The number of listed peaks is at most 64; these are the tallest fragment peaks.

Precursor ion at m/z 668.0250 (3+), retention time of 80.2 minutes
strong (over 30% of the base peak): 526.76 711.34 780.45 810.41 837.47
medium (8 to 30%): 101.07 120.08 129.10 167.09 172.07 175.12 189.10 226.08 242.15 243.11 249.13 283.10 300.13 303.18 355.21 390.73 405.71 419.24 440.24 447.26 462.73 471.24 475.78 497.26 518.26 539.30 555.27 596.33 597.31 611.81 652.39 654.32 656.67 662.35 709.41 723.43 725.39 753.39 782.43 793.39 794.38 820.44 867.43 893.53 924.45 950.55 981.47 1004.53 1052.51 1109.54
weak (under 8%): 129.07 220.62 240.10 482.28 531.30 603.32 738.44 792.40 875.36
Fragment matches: 175.12: y1 +R | 303.18: y2 +Q | 497.26: y3 +H(+57.02) | 249.13: y3++ | 596.33: y4 +V | 709.41: y5 +L | 355.21: y5++ | 780.45: y6 +A | 390.73: y6++ | 837.47: y7 +G | 419.24: y7++ | 950.55: y8 +L | 475.78: y8++ | 654.32: b6 | 753.39: b7 +V | 810.41: b8 +G | 405.71: b8++ | 924.45: b9 +N | 462.73: b9++ | 1052.51: b10 +Q | 526.76: b10++ | 611.81: b12++ +LG | 820.44: y7-NH3 | 792.40: b8-H2O | 793.39: b8-NH3 | 725.39: a7 | 662.35: p-NH3+++ | 129.07: internal-GA | 172.07: internal-GN | 242.15: internal-QL | 243.11: internal-NQ | 300.13: internal-GNQ | 101.07: imm Q
Peptide candidates: {"RPLDDGVGNQLGALVH(+57.02)QR": "70%", "anything else": "30%"}
Measured neutral mass: 2001.053 Da

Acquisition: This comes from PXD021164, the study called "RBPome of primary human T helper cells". The sample was sourced from Homo sapiens. The proteins were cleaved with trypsin. Which instrument and fragmentation? Q Exactive HF and HCD.